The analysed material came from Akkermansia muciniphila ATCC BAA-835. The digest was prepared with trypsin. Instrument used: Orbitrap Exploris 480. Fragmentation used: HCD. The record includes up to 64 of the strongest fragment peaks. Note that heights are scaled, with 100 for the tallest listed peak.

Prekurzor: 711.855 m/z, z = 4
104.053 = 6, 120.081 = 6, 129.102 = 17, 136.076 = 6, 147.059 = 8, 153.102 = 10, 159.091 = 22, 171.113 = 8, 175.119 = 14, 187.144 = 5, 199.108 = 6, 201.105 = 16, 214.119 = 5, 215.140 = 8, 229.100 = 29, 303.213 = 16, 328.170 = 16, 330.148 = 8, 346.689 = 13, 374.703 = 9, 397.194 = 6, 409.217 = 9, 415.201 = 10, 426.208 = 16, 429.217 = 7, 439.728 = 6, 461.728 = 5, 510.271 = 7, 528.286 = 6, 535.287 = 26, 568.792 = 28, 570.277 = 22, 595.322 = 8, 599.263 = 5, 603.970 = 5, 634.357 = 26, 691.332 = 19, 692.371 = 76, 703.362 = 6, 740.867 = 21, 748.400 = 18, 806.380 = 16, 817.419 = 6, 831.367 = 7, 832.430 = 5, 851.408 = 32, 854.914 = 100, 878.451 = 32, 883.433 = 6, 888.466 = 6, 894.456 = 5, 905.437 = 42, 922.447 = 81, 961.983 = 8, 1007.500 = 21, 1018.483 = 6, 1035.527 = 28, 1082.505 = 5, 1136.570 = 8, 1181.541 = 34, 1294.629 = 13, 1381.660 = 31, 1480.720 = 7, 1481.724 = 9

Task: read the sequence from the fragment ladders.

The 4+ precursor ion, m/z 711.855, has neutral mass 2843.391 Da.

Reading the y ions from the C-terminus, with water plus a proton (19.018) as the start:
y1 175.119: +156.101 = R
y2 303.213: +128.094 = K
y4 595.322: +292.109 = possibly E + Y
y5 692.371: +97.049 = P
y6 878.451: +186.080 = W
y7 1007.500: +129.049 = E
y? 1181.541: +174.041 = possibly A + C
y? 1294.629: +113.088 = L/I
y? 1381.660: +87.031 = S
y? 1480.720: +99.060 = V
Spacing between the final y ion and MH+: 1363.68 = a stretch of undetermined residues

For the b series, read from the N-terminus and start from a proton (1.007):
b? 535.287: +534.280 = a stretch of undetermined residues
b? 634.357: +99.070 = V
b? 748.400: +114.043 = N
b? 851.408: +103.008 = C
b? 922.447: +71.039 = A
b? 1035.527: +113.080 = L/I
b? 1136.570: +101.043 = T

Joining the ladders at b 1136.570 and y 1480.720: 228.12 = possibly D + L/I, or E + V

Reading, N- to C-terminus: [534.280 Da]VNCALT[228.12 Da]VSL[174.041 Da]EWP[292.109 Da]KR (unresolved stretches are given as masses). L = Leu or Ile.

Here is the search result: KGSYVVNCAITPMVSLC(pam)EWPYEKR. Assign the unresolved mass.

The gap of 534.280 is KGSYV, calculated 534.280.
The gap of 228.12 is PM, calculated 228.093.
The gap of 174.041 is C(pam), calculated 174.046.
The gap of 292.109 is YE, calculated 292.106.
Calculated mass 2843.381 Da; observed 2843.391 Da.

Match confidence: 0.90
Peak annotations:
y13++: 854.914
b9: 922.447
y5: 692.371
y14++: 905.437
y8: 1181.541
b8: 851.408
y6: 878.451
y10: 1381.660
internal-PM: 229.100
b10: 1035.527
b11++: 568.792
b6: 634.357
b5: 535.287
imm(W): 159.091
y13+++: 570.277
y7: 1007.500
y11++: 740.867
y10++: 691.332
b7: 748.400
y2: 303.213
y12++: 806.380
internal-PM-CO: 201.105
internal-PMV: 328.170
b8++: 426.208
y1: 175.119
y9: 1294.629
y5++: 346.689
internal-PMVS: 415.201
b7++: 374.703
y11 M+1: 1481.724
internal-IT: 215.140
internal-TP-CO: 171.113
b11: 1136.570
internal-TPM: 330.148
y15++: 961.983
y4: 595.322
y11: 1480.720
internal-TPMV: 429.217
internal-PMVSL: 528.286
internal-TP: 199.108
imm(Y): 136.076
y6++: 439.728
imm(M): 104.053
internal-VN: 214.119
b16++: 832.430
b9++: 461.728
internal-IT-CO: 187.144
a9: 894.456